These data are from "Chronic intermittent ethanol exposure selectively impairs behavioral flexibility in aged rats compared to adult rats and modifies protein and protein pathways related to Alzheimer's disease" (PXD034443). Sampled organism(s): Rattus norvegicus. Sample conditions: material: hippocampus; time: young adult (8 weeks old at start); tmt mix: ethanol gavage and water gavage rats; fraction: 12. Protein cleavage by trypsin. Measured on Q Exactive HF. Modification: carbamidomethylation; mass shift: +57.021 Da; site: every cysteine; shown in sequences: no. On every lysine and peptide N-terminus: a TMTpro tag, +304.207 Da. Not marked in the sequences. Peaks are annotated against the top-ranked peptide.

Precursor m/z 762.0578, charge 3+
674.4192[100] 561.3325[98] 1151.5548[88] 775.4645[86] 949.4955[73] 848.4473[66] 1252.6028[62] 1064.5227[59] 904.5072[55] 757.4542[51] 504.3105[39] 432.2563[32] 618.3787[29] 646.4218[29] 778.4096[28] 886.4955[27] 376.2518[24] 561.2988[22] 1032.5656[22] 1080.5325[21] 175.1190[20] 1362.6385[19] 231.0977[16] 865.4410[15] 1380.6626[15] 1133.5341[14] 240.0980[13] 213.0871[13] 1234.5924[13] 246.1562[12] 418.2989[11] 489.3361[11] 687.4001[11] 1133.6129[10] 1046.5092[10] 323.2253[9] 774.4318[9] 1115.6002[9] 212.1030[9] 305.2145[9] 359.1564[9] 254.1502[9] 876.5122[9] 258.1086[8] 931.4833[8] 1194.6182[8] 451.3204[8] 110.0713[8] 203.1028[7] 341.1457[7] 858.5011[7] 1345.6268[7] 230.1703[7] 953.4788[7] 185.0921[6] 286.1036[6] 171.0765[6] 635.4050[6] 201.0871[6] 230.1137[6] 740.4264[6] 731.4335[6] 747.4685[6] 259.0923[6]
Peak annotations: 175.1190 y1, 246.1562 y2, 432.2563 y4, 561.2988 y5, 848.4473 y8, 949.4955 y9, 1064.5227 y10, 1151.5548 y11, 1252.6028 y12, 1380.6626 y13, 376.2518 b1, 504.3105 b2, 561.3325 b3, 674.4192 b4, 775.4645 b5, 904.5072 b6, 1032.5656 b7, 1133.6129 b8, 931.4833 y9-H2O, 1046.5092 y10-H2O, 1133.5341 y11-H2O, 1234.5924 y12-H2O, 1362.6385 y13-H2O, 757.4542 b5-H2O, 886.4955 b6-H2O, 1115.6002 b8-H2O, 646.4218 a4, 747.4685 a5, 876.5122 a6, 203.1028 int. TE-CO, 212.1030 int. QT-H2O, 213.0871 int. TE-H2O, 230.1137 int. QT, 231.0977 int. TE, 240.0980 int. EQ-H2O, 258.1086 int. EQ, 341.1457 int. TEQ-H2O, 359.1564 int. TEQ, 305.2145 tag ion
Call: AQGLTEQTSDTSSLESVAR
Probability correct: 0.99
Other candidates: none found
Elemental formula: C87[13C]7H159N25[15N]2O38 | Calculated mass: 2283.1515 Da | Error: +0.0 ppm | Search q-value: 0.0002 | Observed mass: 2283.152 Da